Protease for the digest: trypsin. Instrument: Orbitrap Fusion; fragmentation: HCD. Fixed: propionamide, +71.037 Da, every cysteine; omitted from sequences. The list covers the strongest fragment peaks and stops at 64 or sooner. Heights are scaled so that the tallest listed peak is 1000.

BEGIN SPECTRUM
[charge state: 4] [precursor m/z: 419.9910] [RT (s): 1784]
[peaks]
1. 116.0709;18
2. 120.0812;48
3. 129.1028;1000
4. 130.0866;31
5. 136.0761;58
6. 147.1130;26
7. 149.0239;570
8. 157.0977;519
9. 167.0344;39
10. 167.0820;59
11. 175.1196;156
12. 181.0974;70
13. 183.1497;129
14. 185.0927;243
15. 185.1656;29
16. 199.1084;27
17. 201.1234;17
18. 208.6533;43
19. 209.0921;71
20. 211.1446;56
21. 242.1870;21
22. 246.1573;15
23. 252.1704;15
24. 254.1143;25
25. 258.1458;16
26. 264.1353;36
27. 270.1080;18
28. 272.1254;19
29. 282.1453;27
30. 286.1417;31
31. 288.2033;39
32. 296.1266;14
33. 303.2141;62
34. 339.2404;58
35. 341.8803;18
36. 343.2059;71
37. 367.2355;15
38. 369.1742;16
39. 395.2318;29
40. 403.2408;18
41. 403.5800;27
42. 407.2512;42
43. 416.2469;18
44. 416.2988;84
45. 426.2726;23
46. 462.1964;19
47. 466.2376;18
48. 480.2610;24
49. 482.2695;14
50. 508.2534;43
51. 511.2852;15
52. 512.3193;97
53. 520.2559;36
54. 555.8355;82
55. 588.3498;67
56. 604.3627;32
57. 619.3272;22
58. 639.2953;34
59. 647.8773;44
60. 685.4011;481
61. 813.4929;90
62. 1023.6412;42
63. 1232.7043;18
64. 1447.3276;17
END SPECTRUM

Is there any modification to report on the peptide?
Nope.

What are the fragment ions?
129.1028  a2
157.0977  b2
167.0820  internal PS-H2O
175.1196  y1
183.1497  internal PI-CO
185.0927  internal PS
208.6533  y3++
211.1446  internal PI
242.1870  internal IK
254.1143  internal SPS-H2O
258.1458  a3
264.1353  internal PSP-H2O
270.1080  internal PGD
272.1254  internal SPS
282.1453  internal PSP
286.1417  b3
303.2141  y2
339.2404  internal PIK
341.8803  y9+++
343.2059  y6++
395.2318  internal PSPI
403.2408  y11+++
407.2512  y7++
416.2988  y3
426.2726  internal SPIK
511.2852  internal PGDIK
512.3193  y9++
555.8355  y10++
588.3498  y5
604.3627  y11++
647.8773  y12++
685.4011  y6
813.4929  y7
1023.6412  y9

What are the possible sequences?
* GVEPSPSPIKPGDIKR	99%

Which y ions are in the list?
y1, y2, y3, y5, y6, y7, y9, y10, y11 and y12.

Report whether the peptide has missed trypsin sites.
Yes; the enzyme missed 1, after K15.

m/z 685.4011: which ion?
That peak, m/z 685.4011, is y6: the last 6 residues (PGDIKR), charge 1+.